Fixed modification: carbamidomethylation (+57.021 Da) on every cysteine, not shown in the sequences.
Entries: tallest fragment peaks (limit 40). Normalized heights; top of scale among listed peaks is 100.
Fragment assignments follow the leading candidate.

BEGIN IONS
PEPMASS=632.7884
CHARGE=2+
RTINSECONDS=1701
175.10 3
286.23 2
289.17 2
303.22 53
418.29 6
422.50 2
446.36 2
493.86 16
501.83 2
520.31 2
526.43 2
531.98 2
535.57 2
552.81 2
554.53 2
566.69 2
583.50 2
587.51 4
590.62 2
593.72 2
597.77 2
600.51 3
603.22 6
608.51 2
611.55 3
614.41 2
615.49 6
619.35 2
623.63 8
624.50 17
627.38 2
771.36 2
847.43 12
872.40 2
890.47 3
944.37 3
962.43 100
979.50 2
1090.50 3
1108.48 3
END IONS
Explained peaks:
mz,ion
175.10,y1
303.22,y2
418.29,y3
552.81,y9++
289.17,b2
619.35,b5
847.43,b7
962.43,b8
1090.50,b9
944.37,b8-H2O
623.63,precursor-H2O++
Possible sequences: {"CQSSRIDDQR": 0.99}
PTMs: only the fixed ones; Molecular formula: C47H81N19O20S; Precursor error: -0.3 ppm; Backbone bonds with an ion: 6 of 9; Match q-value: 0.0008; Protein: G-protein-signaling modulator 1 isoform X1 (GPSM1, A0ABM5F5W0); Residues: 613-622; Protein's organism: Pogona vitticeps; Precursor neutral mass: 1263.562 Da; Order not fixed by the main ion series: S3-R5, I6-D7

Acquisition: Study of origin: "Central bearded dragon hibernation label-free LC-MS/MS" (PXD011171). The sample is from Pogona vitticeps. The protease used was trypsin. Instrument for these spectra: Orbitrap Fusion Lumos. Low-resolution MS/MS; allow 0.5 m/z on fragment masses.